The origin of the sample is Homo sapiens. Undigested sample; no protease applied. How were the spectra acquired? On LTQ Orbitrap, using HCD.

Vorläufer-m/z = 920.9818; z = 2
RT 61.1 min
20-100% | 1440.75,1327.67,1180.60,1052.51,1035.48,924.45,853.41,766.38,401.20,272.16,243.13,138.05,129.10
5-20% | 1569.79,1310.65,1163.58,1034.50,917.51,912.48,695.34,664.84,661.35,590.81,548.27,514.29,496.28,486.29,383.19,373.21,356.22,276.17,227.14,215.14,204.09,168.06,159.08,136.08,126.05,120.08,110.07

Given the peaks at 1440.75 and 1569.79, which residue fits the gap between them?
Gap 129.04: glutamate (E), residue mass 129.04.

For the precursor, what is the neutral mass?
Subtract 1.00728 from the m/z and multiply the result by 2: 1839.949 Da.

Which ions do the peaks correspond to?
548.27 y(5)
695.34 y(6)
766.38 y(7)
853.41 y(8)
924.45 y(9)
1052.51 y(10)
1180.60 y(11)
590.81 y(11)(2+)
1327.67 y(12)
1440.75 y(13)
1569.79 y(14)
159.08 b(2)
272.16 b(3)
401.20 b(4)
514.29 b(5)
661.35 b(6)
917.51 b(8)
1034.50 y(10)-H2O
1035.48 y(10)-NH3
1163.58 y(11)-NH3
1310.65 y(12)-NH3
383.19 b(4)-H2O
496.28 b(5)-H2O
373.21 a(4)
486.29 a(5)
215.14 internal LE-CO
243.13 internal LE
276.17 internal FK
356.22 internal LEI
120.08 imm(F)

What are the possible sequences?
SALEIFKQASAFSRASQ
Match confidence: very high, 99%

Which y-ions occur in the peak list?
y5, y6, y7, y8, y9, y10, y11, y12, y13 and y14.